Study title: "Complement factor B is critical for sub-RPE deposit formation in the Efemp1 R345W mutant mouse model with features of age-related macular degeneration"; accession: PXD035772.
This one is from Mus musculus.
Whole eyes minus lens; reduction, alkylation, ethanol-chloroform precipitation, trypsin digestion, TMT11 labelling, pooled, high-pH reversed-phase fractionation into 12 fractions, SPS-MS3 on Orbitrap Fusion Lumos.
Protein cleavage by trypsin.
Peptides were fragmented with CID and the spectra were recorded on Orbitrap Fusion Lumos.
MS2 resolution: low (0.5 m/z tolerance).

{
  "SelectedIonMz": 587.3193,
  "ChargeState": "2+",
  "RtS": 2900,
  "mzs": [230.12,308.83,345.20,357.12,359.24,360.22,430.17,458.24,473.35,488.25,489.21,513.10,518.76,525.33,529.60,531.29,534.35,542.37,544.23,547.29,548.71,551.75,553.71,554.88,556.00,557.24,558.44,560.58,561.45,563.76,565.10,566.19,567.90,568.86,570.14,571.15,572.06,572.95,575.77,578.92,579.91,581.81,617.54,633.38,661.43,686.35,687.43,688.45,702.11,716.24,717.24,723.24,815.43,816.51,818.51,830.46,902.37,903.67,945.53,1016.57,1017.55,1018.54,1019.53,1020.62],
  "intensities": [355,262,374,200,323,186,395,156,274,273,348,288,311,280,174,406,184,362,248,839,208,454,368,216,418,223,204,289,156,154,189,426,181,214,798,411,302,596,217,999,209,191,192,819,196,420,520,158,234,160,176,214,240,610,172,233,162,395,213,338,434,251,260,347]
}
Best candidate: [TMT6plex]-DIVEESPR [0.98]
Calculated monoisotopic mass: 1172.6240 Da | Precursor error: +0.0 ppm | Intensity explained: 13% | Bond coverage: 6 of 7 | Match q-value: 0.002 | Protein match: Guanine nucleotide-binding protein-like 3 (Gnl3, Q8CI11) | Organism: Mus musculus | Measured neutral mass: 1172.624 Da | Order not fixed by the main ion series: P7-R8
Ions assigned: b1 = 345.20, y3 = 359.24, a2 = 430.17, b2 = 458.24, y4 = 488.25, y5 = 617.54, b4 = 686.35, y6 = 716.24, b5 = 815.43, b6 = 902.37